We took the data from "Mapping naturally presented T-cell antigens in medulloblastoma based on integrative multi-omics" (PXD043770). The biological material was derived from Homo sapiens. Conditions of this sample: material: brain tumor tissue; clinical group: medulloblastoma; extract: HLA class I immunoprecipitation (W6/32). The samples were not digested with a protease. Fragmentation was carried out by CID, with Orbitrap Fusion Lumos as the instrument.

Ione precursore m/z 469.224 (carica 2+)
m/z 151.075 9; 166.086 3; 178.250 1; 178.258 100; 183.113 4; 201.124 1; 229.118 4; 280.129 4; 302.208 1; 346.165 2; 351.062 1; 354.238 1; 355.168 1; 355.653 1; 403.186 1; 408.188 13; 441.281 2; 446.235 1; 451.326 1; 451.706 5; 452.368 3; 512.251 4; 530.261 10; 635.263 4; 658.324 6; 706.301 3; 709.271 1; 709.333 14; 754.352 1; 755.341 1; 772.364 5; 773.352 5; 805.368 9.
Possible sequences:
* EVPGFGANF 99%
Modifications: none | Molecular formula: C44H60N10O13 | Explained intensity: 30% | Organism: Homo sapiens
Peak assignments: [(166.09, "y1"), (280.13, "y2"), (408.19, "y4"), (709.33, "y7"), (229.12, "b2"), (530.26, "b5"), (658.32, "b7"), (772.36, "b8"), (512.25, "b5-H2O"), (754.35, "b8-H2O"), (755.34, "b8-NH3"), (201.12, "a2")]